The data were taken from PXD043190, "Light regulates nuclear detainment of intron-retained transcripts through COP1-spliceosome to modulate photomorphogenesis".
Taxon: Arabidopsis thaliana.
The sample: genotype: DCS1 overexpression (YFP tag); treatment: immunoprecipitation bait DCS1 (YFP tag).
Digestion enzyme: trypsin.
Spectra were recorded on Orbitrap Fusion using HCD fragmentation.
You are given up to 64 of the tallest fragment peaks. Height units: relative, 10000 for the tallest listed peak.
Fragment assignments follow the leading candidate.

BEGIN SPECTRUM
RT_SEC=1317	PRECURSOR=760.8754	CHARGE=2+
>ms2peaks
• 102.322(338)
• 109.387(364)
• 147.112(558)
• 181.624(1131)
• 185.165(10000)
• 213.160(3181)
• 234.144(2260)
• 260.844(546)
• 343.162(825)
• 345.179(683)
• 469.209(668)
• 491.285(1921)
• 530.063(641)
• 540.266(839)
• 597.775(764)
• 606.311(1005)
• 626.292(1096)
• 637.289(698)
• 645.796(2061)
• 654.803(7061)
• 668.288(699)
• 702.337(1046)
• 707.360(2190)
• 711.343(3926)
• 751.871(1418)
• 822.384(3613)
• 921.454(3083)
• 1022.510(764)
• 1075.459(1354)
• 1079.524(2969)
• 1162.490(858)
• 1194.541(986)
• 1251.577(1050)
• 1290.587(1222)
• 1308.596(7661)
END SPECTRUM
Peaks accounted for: y1 = 147.112, y2 = 234.144, y4 = 491.285, y5 = 606.311, y6 = 707.360, y7 = 822.384, y8 = 921.454, y9 = 1022.510, y10 = 1079.524, y10(2+) = 540.266, y11 = 1194.541, y11(2+) = 597.775, y12 = 1251.577, y12(2+) = 626.292, y13 = 1308.596, y13(2+) = 654.803, y14(2+) = 711.343, b2 = 213.160, y3-H2O = 345.179, y13-H2O = 1290.587, y13-H2O(2+) = 645.796, y14-H2O(2+) = 702.337, a2 = 185.165, parent-H2O(2+) = 751.871, int LGGD = 343.162
First choice: VLGGDGTVDTDKESK - 99%
Modified residues: none
Formula: C62H105N17O27
Theoretical neutral mass: 1519.7366 Da
Matched intensity: 89%
Cleavages seen: 13 of 14
From protein: Coatomer subunit gamma (At4g34450, Q0WW26)
Protein positions: 539-553
Order not shown by the fragments: K12-E13